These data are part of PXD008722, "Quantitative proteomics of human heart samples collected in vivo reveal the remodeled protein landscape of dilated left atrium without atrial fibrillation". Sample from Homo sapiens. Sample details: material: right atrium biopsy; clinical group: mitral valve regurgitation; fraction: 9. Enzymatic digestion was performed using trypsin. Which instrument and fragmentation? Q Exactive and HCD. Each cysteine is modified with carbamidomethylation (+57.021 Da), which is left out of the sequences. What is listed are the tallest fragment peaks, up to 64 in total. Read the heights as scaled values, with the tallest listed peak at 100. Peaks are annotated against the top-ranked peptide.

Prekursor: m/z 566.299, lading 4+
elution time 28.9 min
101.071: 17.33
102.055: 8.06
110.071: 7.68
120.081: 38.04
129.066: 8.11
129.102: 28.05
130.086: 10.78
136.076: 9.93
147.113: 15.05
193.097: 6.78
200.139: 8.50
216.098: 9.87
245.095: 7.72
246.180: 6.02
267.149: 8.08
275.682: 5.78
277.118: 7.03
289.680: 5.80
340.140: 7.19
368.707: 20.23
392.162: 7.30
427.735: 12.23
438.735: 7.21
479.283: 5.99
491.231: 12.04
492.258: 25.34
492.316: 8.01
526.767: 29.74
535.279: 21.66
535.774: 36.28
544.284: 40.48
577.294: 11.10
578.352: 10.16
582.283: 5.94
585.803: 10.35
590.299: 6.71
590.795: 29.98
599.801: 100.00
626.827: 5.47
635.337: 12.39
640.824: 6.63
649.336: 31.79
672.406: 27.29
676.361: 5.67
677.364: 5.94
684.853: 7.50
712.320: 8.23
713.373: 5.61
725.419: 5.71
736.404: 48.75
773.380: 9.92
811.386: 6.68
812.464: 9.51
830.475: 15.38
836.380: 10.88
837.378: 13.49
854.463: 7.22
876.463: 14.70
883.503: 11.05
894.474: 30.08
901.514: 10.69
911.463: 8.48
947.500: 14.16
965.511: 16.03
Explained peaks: y1 at 147.113, y2 at 246.180, y4 at 492.316, y6 at 736.404, y6(2+) at 368.707, y8 at 894.474, y9 at 965.511, b4 at 479.283, b5 at 578.352, b5(2+) at 289.680, b6 at 725.419, b7 at 854.463, b7(2+) at 427.735, b8(2+) at 492.258, b9(2+) at 535.774, b10(2+) at 599.801, b11(2+) at 649.336, b12(2+) at 684.853, y1-H2O at 129.102, y1-NH3 at 130.086, y6-CH4SO at 672.406, y8-CH4SO at 830.475, y8-H2O at 876.463, y8-H2O(2+) at 438.735, y9-CH4SO at 901.514, y9-H2O at 947.500, b9-H2O(2+) at 526.767, b10-H2O(2+) at 590.795, b11-NH3(2+) at 640.824, internal-AG at 129.066, internal-SQ at 216.098, internal-PM[Oxidation] at 245.095, internal-FE at 277.118, internal-PM[Oxidation]F at 392.162, internal-PM[Oxidation]FV at 491.231, internal-PM[Oxidation]FVV at 590.299, immonium Q at 101.071, immonium E at 102.055, immonium H at 110.071, immonium F at 120.081
Best candidate: KRGHVFEESQVAGTPM[Oxidation]FVVK (99%)
Molecular formula: C101H160N28O29S
Monoisotopic mass: 2261.1627 Da
Bond coverage: 13 of 19
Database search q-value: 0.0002
Neutral mass: 2261.167 Da
Order taken from the database: K1-H4, G13-T14, P15-M16, F17-V18